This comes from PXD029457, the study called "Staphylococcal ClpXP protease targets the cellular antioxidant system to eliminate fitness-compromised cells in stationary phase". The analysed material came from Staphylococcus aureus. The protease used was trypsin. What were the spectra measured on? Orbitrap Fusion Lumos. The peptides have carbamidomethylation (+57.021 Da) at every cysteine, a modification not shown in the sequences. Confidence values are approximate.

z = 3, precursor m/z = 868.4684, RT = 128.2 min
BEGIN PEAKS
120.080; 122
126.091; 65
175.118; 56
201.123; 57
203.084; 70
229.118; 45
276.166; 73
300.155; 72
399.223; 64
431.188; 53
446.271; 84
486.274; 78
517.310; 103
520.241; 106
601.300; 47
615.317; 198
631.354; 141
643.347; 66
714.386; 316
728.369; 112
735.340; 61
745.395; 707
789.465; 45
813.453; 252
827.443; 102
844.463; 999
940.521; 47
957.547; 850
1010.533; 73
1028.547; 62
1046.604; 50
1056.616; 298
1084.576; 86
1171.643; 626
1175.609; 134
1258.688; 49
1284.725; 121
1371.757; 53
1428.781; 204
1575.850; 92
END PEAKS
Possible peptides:
  AMIK[Acetyl]EVVSQFGSLDVLVNNAGITR 85%
Modified residues: acetylation on K4
Theoretical neutral mass: 2602.3789 Da
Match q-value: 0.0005
From protein: 3-oxoacyl-[acyl-carrier-protein] reductase FabG (fabG, P0A0H9)
Taxon: Staphylococcus aureus
Neutral mass: 2602.383 Da
Ions assigned: y8 at 844.463; y9 at 957.547; y7 at 745.395; y11 at 1171.643; b6 at 714.386; y10 at 1056.616; b7 at 813.453; y14 at 1428.781; b5 at 615.317; y6 at 631.354; b10 at 1175.609; imm(F) at 120.080; y12 at 1284.725; y7-NH3 at 728.369; y5 at 517.310; y8-NH3 at 827.443; y15 at 1575.850; y4 at 446.271; b4 at 486.274; y2 at 276.166; b9-H2O at 1010.533; internal K[Acetyl]E at 300.155; b2 at 203.084; imm(K(ac)-NH3) at 126.091; internal K[Acetyl]EV at 399.223; b9 at 1028.547; internal SL at 201.123; y1 at 175.118; y13 at 1371.757; y9-NH3 at 940.521; internal EV at 229.118